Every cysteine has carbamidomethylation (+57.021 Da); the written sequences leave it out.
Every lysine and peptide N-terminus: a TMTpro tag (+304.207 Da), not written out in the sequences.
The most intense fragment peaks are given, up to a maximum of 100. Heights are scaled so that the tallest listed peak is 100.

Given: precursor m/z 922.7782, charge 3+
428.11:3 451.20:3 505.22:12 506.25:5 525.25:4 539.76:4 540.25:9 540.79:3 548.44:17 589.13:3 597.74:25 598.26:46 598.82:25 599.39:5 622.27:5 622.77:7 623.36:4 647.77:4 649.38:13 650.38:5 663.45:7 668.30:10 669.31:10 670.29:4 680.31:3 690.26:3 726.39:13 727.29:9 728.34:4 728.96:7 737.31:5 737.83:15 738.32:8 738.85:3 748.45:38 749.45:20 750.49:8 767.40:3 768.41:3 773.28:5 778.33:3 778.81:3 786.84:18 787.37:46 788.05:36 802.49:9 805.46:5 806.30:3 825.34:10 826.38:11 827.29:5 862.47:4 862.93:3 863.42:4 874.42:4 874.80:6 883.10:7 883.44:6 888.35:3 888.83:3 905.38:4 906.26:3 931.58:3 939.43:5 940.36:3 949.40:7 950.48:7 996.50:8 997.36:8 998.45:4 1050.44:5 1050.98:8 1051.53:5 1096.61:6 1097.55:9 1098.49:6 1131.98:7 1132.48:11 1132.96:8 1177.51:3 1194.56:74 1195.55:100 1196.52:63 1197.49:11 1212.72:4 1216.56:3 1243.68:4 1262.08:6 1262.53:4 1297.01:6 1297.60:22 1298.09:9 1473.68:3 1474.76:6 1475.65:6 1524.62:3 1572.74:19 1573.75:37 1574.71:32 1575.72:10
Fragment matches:
505.22  y4
668.30  y5
767.40  y6
939.43  y8
996.50  y9
1097.55  y10
1194.56  y11
598.26  y11^2+
649.38  b3
748.45  b4
805.46  b5
862.47  b6
1096.61  b8
1243.68  b9
1473.68  b11
737.83  b11^2+
1572.74  b12
787.37  b12^2+
931.58  b7-18
826.38  b13-18^2+
506.25  y4 isotope
749.45  b4 isotope
806.30  b5 isotope
940.36  y8 isotope
1098.49  y10 isotope
Interpretation: CALVGGSFFDDVPTGGDVYCVAR
How sure: 0.99
Modified residues: only the fixed ones; Monoisotopic mass: 2765.3114 Da; Error: +0.5 ppm; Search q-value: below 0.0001; Taxon: Streptomyces formicae; Stretches of unproven order: C1-L3, S7-F8, G16-D17, C20-R23

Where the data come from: Species sampled: Streptomyces formicae. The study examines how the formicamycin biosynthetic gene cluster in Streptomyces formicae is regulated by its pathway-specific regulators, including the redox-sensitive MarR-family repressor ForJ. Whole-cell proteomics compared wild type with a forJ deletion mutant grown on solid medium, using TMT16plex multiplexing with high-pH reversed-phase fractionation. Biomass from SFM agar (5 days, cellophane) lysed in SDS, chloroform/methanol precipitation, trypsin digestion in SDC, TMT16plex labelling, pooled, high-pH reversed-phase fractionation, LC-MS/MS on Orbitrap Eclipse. Protease used: trypsin. The spectra come from Orbitrap Eclipse, and fragmentation was by CID. Fragment masses are of low resolution, good to about 0.5 m/z.